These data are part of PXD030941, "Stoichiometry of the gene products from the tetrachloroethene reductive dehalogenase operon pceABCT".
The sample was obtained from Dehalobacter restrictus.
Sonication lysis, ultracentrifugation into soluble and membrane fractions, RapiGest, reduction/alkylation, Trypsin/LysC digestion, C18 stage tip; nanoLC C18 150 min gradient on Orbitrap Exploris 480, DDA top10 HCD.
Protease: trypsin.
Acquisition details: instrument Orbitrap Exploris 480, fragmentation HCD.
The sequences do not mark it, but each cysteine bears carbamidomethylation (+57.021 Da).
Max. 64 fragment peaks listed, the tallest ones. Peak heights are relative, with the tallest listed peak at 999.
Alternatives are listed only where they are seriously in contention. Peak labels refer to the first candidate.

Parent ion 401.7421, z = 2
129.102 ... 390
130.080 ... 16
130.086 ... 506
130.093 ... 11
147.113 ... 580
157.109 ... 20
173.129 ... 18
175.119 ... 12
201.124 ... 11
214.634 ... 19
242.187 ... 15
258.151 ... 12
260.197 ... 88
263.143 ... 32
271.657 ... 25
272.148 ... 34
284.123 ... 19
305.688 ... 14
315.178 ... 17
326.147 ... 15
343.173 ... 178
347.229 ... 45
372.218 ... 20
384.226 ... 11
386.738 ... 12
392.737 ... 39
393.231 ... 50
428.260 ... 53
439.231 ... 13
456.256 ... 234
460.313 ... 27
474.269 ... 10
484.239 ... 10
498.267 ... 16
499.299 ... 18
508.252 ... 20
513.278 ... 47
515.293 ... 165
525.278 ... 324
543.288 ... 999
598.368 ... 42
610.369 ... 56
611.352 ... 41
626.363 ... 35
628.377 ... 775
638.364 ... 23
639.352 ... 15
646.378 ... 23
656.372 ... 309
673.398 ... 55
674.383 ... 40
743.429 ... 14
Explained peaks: 147.113 [y1] | 260.197 [y2] | 347.229 [y3] | 460.313 [y4] | 646.378 [y6] | 343.173 [b3] | 456.256 [b4] | 543.288 [b5] | 272.148 [b5++] | 656.372 [b6] | 129.102 [y1-H2O] | 130.086 [y1-NH3] | 242.187 [y2-H2O] | 326.147 [b3-NH3] | 439.231 [b4-NH3] | 525.278 [b5-H2O] | 263.143 [b5-H2O++] | 638.364 [b6-H2O] | 639.352 [b6-NH3] | 315.178 [a3] | 428.260 [a4] | 515.293 [a5] | 628.377 [a6] | 392.737 [precursor-H2O++] | 393.231 [precursor-NH3++] | 173.129 [internal-IS-CO] | 201.124 [internal-IS]
Hits:
1) RGEISIK (confidence 95%)
Modifications: none
Calculated mass: 801.4709 Da
Explained intensity: 89%
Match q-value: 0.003
Precursor neutral mass: 801.470 Da